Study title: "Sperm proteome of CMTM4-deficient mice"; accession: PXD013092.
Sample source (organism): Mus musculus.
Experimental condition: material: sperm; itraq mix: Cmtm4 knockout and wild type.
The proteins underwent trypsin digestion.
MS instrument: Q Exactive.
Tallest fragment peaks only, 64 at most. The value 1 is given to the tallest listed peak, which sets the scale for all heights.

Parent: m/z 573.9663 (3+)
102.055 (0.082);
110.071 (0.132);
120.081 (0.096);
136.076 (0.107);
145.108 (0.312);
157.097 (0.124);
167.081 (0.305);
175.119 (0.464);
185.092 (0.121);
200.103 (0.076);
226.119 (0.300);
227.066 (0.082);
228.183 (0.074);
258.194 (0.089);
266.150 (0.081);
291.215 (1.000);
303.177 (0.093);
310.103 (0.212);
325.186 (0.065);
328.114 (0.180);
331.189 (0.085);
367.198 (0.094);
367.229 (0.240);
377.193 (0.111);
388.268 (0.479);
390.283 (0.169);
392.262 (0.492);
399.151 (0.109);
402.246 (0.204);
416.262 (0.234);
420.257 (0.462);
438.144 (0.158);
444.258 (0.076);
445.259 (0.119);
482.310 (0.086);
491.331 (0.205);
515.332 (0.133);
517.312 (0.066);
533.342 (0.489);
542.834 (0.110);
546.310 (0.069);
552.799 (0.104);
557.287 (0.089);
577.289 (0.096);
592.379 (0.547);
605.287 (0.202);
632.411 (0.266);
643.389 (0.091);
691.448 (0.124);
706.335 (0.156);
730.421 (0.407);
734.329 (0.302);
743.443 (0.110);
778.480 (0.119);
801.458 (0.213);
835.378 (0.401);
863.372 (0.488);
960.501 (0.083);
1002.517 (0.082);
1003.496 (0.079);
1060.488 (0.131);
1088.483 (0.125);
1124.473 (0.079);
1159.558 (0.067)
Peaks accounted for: 102.055 = Imm-E; 136.076 = Imm-Y; 145.108 = cleaved tag; 291.215 = y1; 325.186 = int(PQV); 377.193 = b3; 402.246 = y2-18; 420.257 = y2; 515.332 = y3-18; 533.342 = y3; 577.289 = a5; 605.287 = b5; 632.411 = y4; 706.335 = b12-18(2+); 734.329 = b6; 743.443 = y5-17; 835.378 = a7; 863.372 = b7; 1060.488 = a9; 1088.483 = b9
Peptide: RYGPMEEPQVIEK[iTRAQ4plex]
Match confidence: 99%
Not ruled out: nothing close
Monoisotopic mass: 1718.8783 Da | Mass error: -0.7 ppm | Explained intensity: 42% | Bond coverage: 8 of 12 | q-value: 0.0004 | Protein match: Phospholipid hydroperoxide glutathione peroxidase GPX4 (Gpx4, O70325) | Protein positions: 179-191 | Protein's organism: Mus musculus | Neutral mass: 1718.877 Da | Residues whose order the peaks leave open: R1-G3, P4-M5, P8-Q9